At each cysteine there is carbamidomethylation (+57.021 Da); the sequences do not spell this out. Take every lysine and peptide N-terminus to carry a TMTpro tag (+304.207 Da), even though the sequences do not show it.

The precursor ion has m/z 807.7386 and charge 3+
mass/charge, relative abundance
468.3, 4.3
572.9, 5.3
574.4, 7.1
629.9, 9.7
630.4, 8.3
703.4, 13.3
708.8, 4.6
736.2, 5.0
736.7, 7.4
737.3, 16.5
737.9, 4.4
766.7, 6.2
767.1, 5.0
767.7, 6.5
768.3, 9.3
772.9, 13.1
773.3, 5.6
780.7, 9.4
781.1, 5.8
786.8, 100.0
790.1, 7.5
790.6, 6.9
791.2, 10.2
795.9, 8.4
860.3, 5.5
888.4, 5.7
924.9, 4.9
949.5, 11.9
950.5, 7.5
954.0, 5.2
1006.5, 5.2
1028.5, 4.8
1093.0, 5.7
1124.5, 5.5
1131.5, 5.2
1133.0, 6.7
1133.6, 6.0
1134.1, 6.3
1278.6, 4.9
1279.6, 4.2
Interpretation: YVGPIDGHDM[Oxidation]EALESALQR
Probability: 0.99
PTMs: oxidation on M10; Molecular formula: C98[13C]7H166N26[15N]2O35S; Theoretical neutral mass: 2420.1967 Da; Precursor mass error: -1.1 ppm; Backbone bonds with an ion: 7 of 18; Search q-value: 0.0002; From protein: 1-deoxy-D-xylulose-5-phosphate synthase (dxs, A0A291QIA1); Location: 247-265; Taxon: Streptomyces formicae; Precursor neutral mass: 2420.194 Da
Assignments: b1 = 468.3, y5 = 574.4, b9++ = 629.9, y6 or b10++ = 703.4, y13++ = 737.3, b11++ = 768.3, b6 = 949.5, b6 M+1 = 950.5, b7 = 1006.5, y11 = 1278.6, y11 M+1 = 1279.6

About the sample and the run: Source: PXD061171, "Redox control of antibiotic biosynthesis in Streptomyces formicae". Derived from Streptomyces formicae. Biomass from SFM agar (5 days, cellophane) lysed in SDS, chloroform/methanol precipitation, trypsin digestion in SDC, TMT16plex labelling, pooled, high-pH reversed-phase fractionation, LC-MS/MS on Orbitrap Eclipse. Digestion was done with trypsin. Note that the data were acquired on Orbitrap Eclipse with CID fragmentation. Fragment masses are of low resolution, good to about 0.5 m/z.